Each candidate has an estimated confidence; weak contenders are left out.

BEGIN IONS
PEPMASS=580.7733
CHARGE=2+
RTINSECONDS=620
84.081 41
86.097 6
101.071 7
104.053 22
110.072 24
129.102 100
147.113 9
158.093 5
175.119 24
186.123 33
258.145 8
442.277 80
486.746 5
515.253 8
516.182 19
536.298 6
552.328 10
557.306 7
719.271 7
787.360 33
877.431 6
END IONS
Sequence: MGGKDDDPVAR
Match probability: 99%
Other candidates: none
Modified residues: none
Mass error: +2.5 ppm
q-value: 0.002
Protein match: DNA repair protein (MXAN_3572, Q1D6G1)
Location: 1618-1628
Annotated peaks: immonium K-NH3 at 84.08, immonium M at 104.05, y1-NH3+ at 158.09, y1+ at 175.12, internal-GK at 186.12, y4+ at 442.28, y9++ at 486.75, y10++ at 515.25, y5+ at 557.31, b7+ at 719.27, y7+ at 787.36

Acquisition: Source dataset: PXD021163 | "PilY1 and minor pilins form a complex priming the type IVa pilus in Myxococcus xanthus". The analysed material came from Myxococcus xanthus DK 1622. Experimental condition: strain: DK1622 derivative. Enzymatic digestion was performed using trypsin. Instrument for these spectra: Q Exactive.